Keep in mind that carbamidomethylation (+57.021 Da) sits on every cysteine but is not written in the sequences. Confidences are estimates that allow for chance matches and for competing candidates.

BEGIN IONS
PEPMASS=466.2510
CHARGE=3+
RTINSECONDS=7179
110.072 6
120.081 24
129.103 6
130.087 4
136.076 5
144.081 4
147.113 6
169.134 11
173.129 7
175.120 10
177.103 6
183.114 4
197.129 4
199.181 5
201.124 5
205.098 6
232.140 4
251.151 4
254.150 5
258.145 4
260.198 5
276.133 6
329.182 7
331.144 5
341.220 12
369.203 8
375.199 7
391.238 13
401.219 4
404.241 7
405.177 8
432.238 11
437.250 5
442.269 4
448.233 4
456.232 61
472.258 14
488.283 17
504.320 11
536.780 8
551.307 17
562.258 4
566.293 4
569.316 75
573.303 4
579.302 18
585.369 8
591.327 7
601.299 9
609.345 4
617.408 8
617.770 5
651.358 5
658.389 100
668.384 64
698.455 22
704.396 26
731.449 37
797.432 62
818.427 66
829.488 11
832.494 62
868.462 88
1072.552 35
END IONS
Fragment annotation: y1 +R (175.12), y2 +G (232.14), y3 +H (369.20), y4 +S (456.23), y5 +L (569.32), y6 +V (668.38), y7 +E (797.43), y8 +A (868.46), y10 +GF (1072.55), y10++ (536.78), y5-H2O (551.31), y6-NH3 (651.36), internal PV-CO (169.13), internal LS-CO (173.13), internal GF-CO (177.10), internal LS-H2O (183.11), internal PV (197.13), internal LS (201.12), internal GF (205.10), internal GPV (254.15), internal GFA (276.13), internal PVGF (401.22), internal GFAE (405.18), internal VLSH (437.25), internal PVGFA (472.26), internal PVGFAE (601.30), Imm-H (110.07), Imm-F (120.08)
Candidates, best first:
1) AGPVGFAEVLSHGR: 0.99
Elemental formula: C62H97N19O18 | Calculated mass: 1395.7259 Da | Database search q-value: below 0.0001

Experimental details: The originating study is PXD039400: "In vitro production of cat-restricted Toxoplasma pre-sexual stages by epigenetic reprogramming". Organisms in this study: Homo sapiens and Toxoplasma gondii RH. Conditions of this sample: strain: RH AP2XII-1 mAID / AP2XI-2 mAID; material: infected human foreskin fibroblast cells; genotype: AP2XII-1 and AP2XI-2 conditional double knockdown (auxin-inducible degron); treatment: indole-3-acetic acid (AP2 depletion); time: 48 h; medium: DMEM with 10% fetal bovine serum. Peptides were produced with trypsin as the protease. The experiment used Q Exactive HF as its mass spectrometer.